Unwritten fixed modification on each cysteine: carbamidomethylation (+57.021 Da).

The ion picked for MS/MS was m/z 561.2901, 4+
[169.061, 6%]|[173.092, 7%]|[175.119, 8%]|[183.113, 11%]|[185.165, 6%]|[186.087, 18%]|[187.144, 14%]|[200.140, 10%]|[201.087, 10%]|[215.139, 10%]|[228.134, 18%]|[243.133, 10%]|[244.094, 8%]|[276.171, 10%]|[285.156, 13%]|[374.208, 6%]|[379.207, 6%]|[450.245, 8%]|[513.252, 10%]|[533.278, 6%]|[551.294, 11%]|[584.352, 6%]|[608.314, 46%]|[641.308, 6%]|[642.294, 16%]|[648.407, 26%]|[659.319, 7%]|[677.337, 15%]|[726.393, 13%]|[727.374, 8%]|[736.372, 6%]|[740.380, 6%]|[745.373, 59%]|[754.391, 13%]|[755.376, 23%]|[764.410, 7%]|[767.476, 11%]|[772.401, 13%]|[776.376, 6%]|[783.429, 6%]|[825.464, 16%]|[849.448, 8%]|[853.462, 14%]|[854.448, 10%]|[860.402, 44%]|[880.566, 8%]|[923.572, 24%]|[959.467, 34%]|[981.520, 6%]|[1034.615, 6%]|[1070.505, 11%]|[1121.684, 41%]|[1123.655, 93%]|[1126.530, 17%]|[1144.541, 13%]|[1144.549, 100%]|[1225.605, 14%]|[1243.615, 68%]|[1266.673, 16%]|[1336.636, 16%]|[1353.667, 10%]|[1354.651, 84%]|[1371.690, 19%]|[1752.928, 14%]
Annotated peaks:
175.119 y1 +R
379.207 y3 +FG
450.245 y4 +A
551.294 y5 +T
608.314 y6 +G
745.373 y7 +H
860.402 y8 +D
959.467 y9 +V
1144.549 y11 +GQ
1243.615 y12 +V
659.319 b5
772.401 b6 +L
533.278 y5-H2O
1070.505 y10-NH3
1126.530 y11-H2O
1225.605 y12-H2O
1353.667 y13-H2O
1354.651 y13-NH3
677.337 y13-H2O^2+
513.252 b4-NH3
641.308 b5-H2O
642.294 b5-NH3
754.391 b6-H2O
755.376 b6-NH3
853.462 b7-H2O
854.448 b7-NH3
981.520 b8-H2O
740.380 b13-H2O^2+
173.092 internal-TA
186.087 internal-GQ
200.140 internal-VQ-CO
215.139 internal-LE-CO
228.134 internal-VQ
243.133 internal-LE
285.156 internal-QVG
ID: QCKLELVQVGQVDHGTAFGR
Assignment confidence: 0.99
Also possible: none
Mods: only the fixed ones | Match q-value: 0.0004 | From protein: VOC domain-containing protein (NEMVEDRAFT_v1g179620, A7RM33) | Location: 178-197 | Organism: Nematostella vectensis | Stretches of unproven order: Q1-E5, V7-Q8, G10-Q11, F18-G19

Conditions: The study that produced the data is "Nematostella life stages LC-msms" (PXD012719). The sample originates from Nematostella vectensis. The sample was digested using trypsin. The peptides were measured on Q Exactive. Where isotope peaks gave a fragment's charge, it was converted to its singly charged m/z.